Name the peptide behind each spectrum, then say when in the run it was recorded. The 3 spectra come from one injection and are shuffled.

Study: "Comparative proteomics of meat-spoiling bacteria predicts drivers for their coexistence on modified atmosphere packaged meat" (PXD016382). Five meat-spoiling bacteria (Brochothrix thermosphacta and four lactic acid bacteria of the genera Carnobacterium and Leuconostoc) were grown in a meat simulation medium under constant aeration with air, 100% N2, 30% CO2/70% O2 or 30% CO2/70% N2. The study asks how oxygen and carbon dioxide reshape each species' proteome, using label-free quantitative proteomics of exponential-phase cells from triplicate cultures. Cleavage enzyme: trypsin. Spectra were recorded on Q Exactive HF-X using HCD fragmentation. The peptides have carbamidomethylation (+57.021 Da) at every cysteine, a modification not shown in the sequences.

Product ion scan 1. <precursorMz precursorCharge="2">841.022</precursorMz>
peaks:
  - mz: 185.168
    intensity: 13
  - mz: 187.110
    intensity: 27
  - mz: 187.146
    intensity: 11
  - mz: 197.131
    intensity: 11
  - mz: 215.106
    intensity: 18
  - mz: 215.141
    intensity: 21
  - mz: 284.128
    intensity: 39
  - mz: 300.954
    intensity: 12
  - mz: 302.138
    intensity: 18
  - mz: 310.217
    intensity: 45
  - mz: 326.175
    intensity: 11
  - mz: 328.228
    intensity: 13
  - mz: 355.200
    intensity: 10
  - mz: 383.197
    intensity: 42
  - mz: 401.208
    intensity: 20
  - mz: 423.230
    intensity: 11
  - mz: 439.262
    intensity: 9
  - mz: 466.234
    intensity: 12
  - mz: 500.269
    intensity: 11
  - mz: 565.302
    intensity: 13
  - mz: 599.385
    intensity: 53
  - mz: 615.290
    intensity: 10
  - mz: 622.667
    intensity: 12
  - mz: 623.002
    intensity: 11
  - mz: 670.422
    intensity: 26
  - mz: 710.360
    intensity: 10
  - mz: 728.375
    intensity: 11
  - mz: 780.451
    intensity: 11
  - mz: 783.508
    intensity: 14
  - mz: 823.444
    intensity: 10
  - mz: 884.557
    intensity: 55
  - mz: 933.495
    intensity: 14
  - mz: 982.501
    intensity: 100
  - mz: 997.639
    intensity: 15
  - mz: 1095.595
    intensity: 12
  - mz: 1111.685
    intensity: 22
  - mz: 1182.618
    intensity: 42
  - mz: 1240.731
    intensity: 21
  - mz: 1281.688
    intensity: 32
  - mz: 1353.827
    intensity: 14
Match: LTILENITLAPIELK
Conf.: 0.99
Runners-up: none
Assignments: y5 599.39, y6 670.42, y7 783.51, y8 884.56, y9 997.64, y10 1111.69, y11 1240.73, y12 1353.83, b2 215.14, b3 328.23, b2-18 197.13, b3-18 310.22, a2 187.15
Eluted at 65.2 min

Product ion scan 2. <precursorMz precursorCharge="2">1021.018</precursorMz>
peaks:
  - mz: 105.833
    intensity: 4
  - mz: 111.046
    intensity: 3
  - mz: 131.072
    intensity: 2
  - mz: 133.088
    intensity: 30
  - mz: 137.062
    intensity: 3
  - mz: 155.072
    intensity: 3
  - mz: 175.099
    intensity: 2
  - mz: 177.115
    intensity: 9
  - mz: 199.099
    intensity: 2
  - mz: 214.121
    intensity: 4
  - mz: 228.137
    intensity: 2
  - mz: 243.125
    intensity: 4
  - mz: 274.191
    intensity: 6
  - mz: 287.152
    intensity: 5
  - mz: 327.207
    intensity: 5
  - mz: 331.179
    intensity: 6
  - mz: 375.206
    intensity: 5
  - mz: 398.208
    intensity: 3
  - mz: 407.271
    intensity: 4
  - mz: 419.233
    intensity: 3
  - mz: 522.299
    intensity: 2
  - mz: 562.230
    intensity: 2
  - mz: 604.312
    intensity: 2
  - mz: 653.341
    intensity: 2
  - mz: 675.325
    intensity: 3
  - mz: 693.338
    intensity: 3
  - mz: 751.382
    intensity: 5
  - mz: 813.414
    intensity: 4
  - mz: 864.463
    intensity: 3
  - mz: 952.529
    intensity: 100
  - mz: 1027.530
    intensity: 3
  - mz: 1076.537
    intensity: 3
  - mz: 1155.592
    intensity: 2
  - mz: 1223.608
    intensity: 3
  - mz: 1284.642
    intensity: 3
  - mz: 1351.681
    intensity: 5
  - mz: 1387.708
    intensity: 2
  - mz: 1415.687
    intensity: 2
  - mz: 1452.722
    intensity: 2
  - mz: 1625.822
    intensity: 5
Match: GLGSTPLMEQYIFTNDVR
Conf.: 0.99
Runners-up: none
Assignments: y2 274.19, y5 604.31, y6 751.38, y7 864.46, y8 1027.53, y9 1155.59, y10 1284.64, y11 1415.69, y13 1625.82, y13(2+) 813.41, b3 228.14, b5-18 398.21
Eluted at 58.7 min

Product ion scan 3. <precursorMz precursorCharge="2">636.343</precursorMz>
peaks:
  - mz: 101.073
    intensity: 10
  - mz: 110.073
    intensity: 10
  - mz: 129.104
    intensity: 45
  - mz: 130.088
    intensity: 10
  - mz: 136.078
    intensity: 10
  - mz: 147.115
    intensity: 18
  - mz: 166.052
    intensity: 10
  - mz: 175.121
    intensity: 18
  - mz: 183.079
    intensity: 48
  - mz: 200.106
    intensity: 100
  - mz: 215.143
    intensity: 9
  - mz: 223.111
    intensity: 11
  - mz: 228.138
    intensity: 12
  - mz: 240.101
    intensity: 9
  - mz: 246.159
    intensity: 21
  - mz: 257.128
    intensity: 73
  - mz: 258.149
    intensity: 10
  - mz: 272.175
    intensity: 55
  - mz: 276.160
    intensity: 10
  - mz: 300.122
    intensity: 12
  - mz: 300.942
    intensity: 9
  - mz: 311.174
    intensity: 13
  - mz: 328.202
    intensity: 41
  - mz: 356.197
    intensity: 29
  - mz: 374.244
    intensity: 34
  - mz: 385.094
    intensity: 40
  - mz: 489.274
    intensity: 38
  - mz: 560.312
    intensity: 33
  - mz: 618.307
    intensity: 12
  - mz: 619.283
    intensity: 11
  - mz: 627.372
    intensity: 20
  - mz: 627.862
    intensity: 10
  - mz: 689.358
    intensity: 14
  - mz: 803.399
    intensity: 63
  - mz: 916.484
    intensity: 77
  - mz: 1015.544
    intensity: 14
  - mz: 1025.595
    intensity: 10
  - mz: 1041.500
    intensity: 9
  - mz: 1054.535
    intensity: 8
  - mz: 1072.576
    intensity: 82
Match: AQGVINEAN[Deamidated]NLK
Conf.: 0.98
Runners-up: none
Assignments: y1 147.12, y3 374.24, y4 489.27, y5 560.31, y6 689.36, y7 803.40, y8 916.48, y10 1072.58, b2 200.11, b3 257.13, b4 356.20, y1-18 129.10, y1-17 130.09, b2-17 183.08, b3-17 240.10, a4 328.20, internal IN 228.14, immonium Q 101.07
Eluted at 34.2 min